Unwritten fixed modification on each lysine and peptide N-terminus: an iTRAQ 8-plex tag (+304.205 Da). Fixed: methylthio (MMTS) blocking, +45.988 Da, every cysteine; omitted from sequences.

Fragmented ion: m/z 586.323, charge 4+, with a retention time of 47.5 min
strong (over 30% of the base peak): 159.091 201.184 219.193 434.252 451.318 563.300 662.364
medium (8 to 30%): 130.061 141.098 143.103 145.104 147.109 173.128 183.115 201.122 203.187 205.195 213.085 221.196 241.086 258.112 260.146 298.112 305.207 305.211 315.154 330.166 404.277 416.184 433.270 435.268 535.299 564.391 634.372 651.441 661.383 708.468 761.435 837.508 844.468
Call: EEVVTVETWQEGSLK - confident
Theoretical neutral mass: 2341.2627 Da | Share of listed intensity explained: 60% | Bond coverage: 9 of 14 | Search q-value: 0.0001 | From protein: Glutathione S-transferase P (GSTP1, P09211) | Order not fixed by the main ion series: T5-Q10
Peak labels:
451.318  y1
564.391  y2
651.441  y3
708.468  y4
837.508  y5
434.252  b1
563.300  b2
662.364  b3
761.435  b4
844.468  b5-H2O
535.299  a2
634.372  a3
173.128  int VT-CO
201.122  int VT
330.166  int TVE
159.091  imm(W)
305.211  intact tag

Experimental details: Sample source (organism): Homo sapiens. Sample conditions: strain: Calu-3; material: cells. Digested with trypsin. Acquisition instrument: TripleTOF 5600.